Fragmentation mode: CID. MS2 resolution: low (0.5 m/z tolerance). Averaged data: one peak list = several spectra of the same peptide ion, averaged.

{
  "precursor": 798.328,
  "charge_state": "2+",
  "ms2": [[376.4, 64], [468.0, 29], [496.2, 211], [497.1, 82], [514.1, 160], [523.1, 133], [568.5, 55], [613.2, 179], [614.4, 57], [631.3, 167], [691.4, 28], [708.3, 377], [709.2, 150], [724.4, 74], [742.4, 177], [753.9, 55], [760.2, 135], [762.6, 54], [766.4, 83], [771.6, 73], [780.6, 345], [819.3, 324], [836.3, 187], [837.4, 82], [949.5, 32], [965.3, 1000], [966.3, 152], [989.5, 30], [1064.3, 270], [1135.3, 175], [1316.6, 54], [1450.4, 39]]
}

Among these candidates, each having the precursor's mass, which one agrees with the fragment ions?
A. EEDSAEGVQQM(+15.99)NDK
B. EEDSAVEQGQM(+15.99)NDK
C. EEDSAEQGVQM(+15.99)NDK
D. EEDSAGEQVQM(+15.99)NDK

Answer: B
How many b and y ions match? 6 for A, 10 for B, 6 for C and 5 for D.

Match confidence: confident
Interpreted peaks: 965.3 -> y8; 708.3 -> y6; 819.3 -> y7-NH3; 1064.3 -> y9; 836.3 -> y7; 613.2 -> b6-H2O; 1135.3 -> y10; 631.3 -> b6; 514.1 -> b5-H2O; 966.3 -> y8 isotope; 709.2 -> y6 isotope; 760.2 -> b7; 523.1 -> y4; 837.4 -> y7 isotope; 568.5 -> y10(2+); 1316.6 -> b12-H2O